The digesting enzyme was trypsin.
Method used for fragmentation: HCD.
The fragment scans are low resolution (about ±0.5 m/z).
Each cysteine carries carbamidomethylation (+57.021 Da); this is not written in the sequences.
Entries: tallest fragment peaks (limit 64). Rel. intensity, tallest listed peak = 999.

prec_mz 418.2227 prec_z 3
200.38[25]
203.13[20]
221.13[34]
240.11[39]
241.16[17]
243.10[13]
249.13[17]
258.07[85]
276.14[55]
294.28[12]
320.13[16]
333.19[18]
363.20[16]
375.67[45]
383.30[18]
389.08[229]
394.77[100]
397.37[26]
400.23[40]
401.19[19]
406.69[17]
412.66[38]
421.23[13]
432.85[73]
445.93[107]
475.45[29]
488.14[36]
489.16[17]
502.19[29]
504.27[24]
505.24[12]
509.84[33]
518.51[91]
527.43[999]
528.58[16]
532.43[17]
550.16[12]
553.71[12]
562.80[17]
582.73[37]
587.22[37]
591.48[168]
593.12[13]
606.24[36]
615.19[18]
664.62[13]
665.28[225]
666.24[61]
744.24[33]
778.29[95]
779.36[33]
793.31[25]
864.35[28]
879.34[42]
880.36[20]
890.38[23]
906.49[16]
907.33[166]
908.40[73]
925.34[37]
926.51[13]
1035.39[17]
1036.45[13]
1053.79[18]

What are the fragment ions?
258.07 y2-H2O+ or y6-H2O+++
276.14 y2+
389.08 y3+
394.77 y9+++
432.85 b7++
445.93 y7++
504.27 y4+
518.51 y8-H2O++
527.43 y8++
591.48 y9++
864.35 b7+
890.38 y7+

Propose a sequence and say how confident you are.
1) AKYTREDIEK 0.99

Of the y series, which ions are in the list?
y2, y3, y4, y7, y8 and y9.

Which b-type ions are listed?
b7.